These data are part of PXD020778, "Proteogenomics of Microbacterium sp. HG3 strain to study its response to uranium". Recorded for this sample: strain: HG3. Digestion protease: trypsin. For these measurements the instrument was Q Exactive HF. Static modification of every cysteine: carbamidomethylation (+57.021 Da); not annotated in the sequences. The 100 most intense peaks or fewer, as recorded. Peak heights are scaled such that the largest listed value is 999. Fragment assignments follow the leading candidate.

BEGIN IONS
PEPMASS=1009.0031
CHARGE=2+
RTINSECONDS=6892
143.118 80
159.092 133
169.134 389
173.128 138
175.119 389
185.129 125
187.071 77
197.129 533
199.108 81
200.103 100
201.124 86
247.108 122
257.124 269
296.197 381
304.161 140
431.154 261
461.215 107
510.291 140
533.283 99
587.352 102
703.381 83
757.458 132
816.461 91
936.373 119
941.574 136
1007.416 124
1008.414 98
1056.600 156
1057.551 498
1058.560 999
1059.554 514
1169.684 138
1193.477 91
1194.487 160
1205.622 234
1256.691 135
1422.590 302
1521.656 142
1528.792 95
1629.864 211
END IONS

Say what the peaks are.
y1 +R 175.119, y2 +E 304.161, y5 +ALV 587.352, y7 +AV 757.458, y9 +AL 941.574, y10 +D 1056.600, y11 +L 1169.684, y14 +DDE 1528.792, b2 +AQ 200.103, b3 +G 257.124

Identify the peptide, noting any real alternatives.
AQGMTDDELDALAVALVER
Probability correct: 99%

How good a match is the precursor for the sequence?
m/z calculated: 1008.9990. Resulting error: +4.1 ppm.

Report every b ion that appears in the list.
b2 and b3.

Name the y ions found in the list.
y1, y2, y5, y7, y9, y10, y11 and y14.